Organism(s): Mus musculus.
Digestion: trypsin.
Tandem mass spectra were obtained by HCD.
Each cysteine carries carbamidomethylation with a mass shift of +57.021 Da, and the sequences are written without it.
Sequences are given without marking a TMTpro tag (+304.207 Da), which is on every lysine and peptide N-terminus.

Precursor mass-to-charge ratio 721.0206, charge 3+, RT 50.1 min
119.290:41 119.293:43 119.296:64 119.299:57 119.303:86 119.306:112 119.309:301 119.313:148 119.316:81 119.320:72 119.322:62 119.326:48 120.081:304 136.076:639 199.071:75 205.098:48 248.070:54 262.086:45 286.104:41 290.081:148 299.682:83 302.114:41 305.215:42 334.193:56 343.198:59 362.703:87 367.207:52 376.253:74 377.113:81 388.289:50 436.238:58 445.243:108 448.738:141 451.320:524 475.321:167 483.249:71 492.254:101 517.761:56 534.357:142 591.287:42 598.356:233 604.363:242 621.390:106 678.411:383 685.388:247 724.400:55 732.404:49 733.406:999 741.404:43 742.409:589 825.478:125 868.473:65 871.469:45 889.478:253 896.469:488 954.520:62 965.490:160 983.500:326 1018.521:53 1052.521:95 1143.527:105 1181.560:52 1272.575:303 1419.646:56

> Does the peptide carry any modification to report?
Yes, list oxidation on M12.

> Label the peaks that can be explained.
immonium F: 120.081
immonium Y: 136.076
int. FG: 205.098
int. SC: 248.070
int. CE-CO: 262.086
int. CE: 290.081
y2++: 299.682
cleaved tag: 305.215
y3-H2O++: 334.193
y3++: 343.198
y4-H2O++: 362.703
b1: 376.253
int. SCE: 377.113
y5-H2O++: 436.238
y5++: 445.243
y1: 451.320
b2: 475.321
y2-CH4SO: 534.357
y2: 598.356
b3: 604.363
y3-CH4SO: 621.390
y4-CH4SO: 678.411
y3: 685.388
y4-H2O: 724.400
b4: 733.406
y4: 742.409
y5-CH4SO: 825.478
a5: 868.473
y5-H2O: 871.469
y5: 889.478
b5: 896.469
y6-CH4SO: 954.520
b6-H2O: 965.490
b6: 983.500
y6: 1018.521
b7: 1143.527
b8: 1272.575
b9: 1419.646

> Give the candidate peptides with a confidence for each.
AVEEYSCEFGSM(+15.99)K 0.99

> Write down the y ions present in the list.
y1, y2, y3, y4, y5 and y6.

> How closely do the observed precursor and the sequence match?
The error is +1.6 ppm, given a calculated m/z of 721.0194.

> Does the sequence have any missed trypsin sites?
None were missed.

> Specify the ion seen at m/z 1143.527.
m/z 1143.527 is identified as b7, representing the first 7 residues (AVEEYSC), charge 1+.